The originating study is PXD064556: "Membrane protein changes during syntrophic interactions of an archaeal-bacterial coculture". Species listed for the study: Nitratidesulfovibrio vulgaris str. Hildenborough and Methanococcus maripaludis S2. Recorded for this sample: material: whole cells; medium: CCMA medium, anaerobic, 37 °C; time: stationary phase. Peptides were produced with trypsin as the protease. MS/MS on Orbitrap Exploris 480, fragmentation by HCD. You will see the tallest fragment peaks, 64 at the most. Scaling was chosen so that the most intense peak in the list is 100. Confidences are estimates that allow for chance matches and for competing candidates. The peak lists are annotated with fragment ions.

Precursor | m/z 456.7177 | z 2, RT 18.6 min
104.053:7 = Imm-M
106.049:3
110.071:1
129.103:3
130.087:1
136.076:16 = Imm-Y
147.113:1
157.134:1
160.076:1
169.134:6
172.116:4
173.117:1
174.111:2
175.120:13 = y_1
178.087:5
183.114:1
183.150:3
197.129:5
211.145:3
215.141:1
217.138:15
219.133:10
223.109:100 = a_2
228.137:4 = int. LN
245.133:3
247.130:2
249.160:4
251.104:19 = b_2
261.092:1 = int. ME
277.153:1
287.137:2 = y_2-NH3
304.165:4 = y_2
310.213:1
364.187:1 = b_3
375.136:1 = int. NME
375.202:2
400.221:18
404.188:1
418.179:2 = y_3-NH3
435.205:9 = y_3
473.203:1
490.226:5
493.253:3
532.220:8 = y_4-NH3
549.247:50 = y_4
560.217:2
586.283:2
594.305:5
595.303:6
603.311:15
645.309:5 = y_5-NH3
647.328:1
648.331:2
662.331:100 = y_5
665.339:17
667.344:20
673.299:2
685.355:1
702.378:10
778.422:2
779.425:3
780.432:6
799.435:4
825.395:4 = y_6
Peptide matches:
1. SYLNMER	0.99
Formula: C38H61N11O13S
Theoretical neutral mass: 911.4171 Da
Share of listed intensity explained: 62%
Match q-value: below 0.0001
Observed mass: 911.421 Da
Order not shown by the fragments: none
Likely interfering peptide: LPVLDGNGK, charge 2, m/z 456.76; its peaks: y_1 147.113, b_2 211.145, b_3 310.213, y_4 375.202, y_5 490.226, y_6 603.311, y_7 702.378, y_8 799.435